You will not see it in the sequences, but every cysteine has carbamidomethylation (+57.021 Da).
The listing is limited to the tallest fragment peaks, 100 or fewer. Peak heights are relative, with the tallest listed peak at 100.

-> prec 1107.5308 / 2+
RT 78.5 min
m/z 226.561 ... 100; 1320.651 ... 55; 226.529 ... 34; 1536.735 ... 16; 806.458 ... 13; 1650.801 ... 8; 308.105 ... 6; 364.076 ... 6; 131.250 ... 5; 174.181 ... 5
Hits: {"LGSFCLSEPASGSDAFALQTR": "60%"}
Precursor neutral mass: 2213.047 Da
Labelled peaks: 806.458 -> y7; 1320.651 -> y13; 1536.735 -> y15

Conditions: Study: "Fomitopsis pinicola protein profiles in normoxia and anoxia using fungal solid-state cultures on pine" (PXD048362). Organism(s): Fomitopsis pinicola. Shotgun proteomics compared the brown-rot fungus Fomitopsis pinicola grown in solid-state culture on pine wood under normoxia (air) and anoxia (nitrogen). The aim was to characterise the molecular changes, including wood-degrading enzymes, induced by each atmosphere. The proteins were cleaved with trypsin. Which instrument? Orbitrap Exploris 480.